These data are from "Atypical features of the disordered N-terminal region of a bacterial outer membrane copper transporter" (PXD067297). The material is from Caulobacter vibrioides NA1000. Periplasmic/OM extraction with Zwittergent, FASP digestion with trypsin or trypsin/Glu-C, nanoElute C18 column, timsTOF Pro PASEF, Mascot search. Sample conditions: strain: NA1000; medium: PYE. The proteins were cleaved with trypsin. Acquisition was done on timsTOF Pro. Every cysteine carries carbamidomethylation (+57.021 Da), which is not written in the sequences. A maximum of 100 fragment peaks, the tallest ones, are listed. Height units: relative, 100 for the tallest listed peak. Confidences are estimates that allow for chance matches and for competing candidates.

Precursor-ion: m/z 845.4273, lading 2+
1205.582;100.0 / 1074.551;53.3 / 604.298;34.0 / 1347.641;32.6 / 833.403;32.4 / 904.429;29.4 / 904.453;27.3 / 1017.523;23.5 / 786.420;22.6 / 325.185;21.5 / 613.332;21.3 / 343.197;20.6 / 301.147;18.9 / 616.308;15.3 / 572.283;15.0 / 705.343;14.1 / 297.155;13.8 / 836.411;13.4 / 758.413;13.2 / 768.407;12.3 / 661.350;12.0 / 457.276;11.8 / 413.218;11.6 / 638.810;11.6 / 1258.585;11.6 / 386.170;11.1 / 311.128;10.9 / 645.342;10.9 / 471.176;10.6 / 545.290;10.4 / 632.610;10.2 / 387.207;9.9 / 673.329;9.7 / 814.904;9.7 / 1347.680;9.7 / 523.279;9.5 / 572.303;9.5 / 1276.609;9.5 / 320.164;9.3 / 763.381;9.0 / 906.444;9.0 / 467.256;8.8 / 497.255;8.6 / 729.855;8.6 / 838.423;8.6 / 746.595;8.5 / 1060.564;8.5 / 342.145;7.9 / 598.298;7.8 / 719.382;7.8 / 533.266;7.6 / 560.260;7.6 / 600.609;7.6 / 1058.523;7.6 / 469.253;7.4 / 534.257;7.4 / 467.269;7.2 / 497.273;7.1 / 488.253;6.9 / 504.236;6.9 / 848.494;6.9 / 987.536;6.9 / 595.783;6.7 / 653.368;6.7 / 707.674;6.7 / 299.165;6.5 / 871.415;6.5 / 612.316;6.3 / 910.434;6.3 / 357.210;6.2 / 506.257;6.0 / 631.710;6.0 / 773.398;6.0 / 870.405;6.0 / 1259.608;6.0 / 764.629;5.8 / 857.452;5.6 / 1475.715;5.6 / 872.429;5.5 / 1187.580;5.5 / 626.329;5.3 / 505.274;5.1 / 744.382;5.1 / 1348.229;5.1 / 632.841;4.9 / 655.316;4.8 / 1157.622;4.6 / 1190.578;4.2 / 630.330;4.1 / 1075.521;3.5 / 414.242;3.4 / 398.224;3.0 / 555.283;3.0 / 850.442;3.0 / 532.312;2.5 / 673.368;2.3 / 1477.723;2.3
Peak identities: b3-18 (325.19) | b3 (343.20) | b4 (414.24) | b5-18 (467.26) | y5 (533.27) | b6-18 (598.30) | y6 (604.30) | b6 (616.31) | y13^2+ (638.81) | a7 (645.34) | b7-18 (655.32) | b7 (673.33) | y7 (705.34) | y15-17^2+ (729.86) | b8-18 (768.41) | b8 (786.42) | y8 (833.40) | precursor-18^2+ (836.41) | b9 (857.45) | y9 (904.43) | y10 (1017.52) | y11 (1074.55) | y12-18 (1187.58) | y12 (1205.58) | y13-18 (1258.59) | y13-17 (1259.61) | y13 (1276.61) | y14 (1347.64) | y15 (1475.72)
Putative IDs:
1) LTQAAMGIAQTAGEEAK - confident
Mods: none | Molecular formula: C70H120N20O26S | Error: -0.2 ppm | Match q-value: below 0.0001 | Protein match: BMFP membrane fusogenic protein (CCNA_00526, A0A0H3C618) | Observed mass: 1688.840 Da | Order not shown by the fragments: L1-T2, G13-K17